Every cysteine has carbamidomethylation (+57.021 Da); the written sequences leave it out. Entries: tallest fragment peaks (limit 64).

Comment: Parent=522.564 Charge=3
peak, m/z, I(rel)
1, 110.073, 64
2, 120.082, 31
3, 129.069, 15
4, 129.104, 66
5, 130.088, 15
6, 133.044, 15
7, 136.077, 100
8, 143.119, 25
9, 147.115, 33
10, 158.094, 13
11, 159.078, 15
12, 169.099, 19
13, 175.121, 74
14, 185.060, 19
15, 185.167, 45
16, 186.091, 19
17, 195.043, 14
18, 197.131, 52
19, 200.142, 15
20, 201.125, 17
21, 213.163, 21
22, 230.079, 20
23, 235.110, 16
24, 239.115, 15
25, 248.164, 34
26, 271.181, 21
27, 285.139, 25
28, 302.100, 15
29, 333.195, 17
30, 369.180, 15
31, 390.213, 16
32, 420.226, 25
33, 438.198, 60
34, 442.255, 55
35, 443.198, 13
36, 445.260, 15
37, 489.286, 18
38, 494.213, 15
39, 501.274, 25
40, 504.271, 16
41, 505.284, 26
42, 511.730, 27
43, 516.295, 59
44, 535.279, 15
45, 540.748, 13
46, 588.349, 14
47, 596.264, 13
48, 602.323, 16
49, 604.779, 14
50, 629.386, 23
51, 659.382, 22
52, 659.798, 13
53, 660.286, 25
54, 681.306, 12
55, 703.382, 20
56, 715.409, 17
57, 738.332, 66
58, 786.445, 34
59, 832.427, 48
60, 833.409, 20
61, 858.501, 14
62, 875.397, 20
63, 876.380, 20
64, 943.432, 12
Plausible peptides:
#1 DNQWFHGCTSTGR - 99%
Modifications: only the fixed ones
Molecular formula: C65H92N22O22S
Intensity explained: 30%
Backbone bonds with an ion: 9 of 12
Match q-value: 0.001
Cleavage: one end was not made by the enzyme
Stretches of unproven order: D1-N2, C8-T9, T11-G12
Interpreted peaks: 175.121 y1, 333.195 y3, 420.226 y4, 681.306 y6, 738.332 y7, 875.397 y8, 438.198 y8^2, 511.730 y9^2, 604.779 y10^2, 230.079 b2, 158.094 y1-NH3, 596.264 y10-NH3^2, 659.798 y11-H2O^2, 660.286 y11-NH3^2, 110.073 H immonium, 120.082 F immonium, 133.044 C(cam) immonium

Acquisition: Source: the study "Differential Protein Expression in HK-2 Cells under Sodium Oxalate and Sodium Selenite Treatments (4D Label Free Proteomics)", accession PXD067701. The origin of the sample is Homo sapiens. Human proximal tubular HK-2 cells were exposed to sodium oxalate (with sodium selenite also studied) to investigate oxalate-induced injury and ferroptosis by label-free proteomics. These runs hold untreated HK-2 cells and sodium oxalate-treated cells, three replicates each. Proteins were cut into peptides with trypsin. Acquisition details: instrument Q Exactive, fragmentation HCD.